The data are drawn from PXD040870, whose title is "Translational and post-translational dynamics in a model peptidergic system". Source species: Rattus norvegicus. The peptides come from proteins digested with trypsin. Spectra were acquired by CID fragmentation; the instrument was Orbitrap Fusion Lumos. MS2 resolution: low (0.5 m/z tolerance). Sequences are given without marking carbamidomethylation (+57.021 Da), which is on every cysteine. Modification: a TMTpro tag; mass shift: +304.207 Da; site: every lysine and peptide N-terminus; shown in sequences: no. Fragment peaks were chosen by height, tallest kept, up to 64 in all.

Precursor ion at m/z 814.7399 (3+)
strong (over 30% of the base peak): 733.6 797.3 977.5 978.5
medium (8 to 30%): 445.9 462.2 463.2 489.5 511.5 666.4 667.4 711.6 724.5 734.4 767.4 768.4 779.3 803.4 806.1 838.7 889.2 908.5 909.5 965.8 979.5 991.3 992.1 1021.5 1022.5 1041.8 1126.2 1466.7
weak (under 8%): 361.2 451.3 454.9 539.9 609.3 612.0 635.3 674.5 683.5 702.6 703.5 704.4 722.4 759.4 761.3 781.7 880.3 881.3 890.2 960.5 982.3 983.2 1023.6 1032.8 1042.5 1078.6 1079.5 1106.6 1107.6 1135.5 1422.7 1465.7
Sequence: DSQSWIGGSNEPLTGFTWR
Confidence in the match: very high, 99%
Modifications: only the fixed ones
Elemental formula: C103[13C]7H161N27[15N]2O34
Calculated monoisotopic mass: 2441.1936 Da
Precursor mass error: +1.7 ppm
Peak labels: 733.6: b11^2; 977.5: y8; 978.5: y8 13C; 1021.5: b6; 908.5: b5; 991.3: b16^2; 462.2: y3; 767.4: y6; 1022.5: b6 13C; 666.4: y5; 711.6: y13^2; 889.2: b14^2; 909.5: b5 13C; 724.5: b11-18^2; 838.7: b13^2; 511.5: b6^2; 489.5: y8^2; 1041.8: b17^2; 463.2: y3 13C; 722.4: b4; 361.2: y2; 1465.7: b11; 1078.6: b7; 635.3: b3; 609.3: y4; 1106.6: y9; 1135.5: b8; 612.0: b9^2; 960.5: y8-17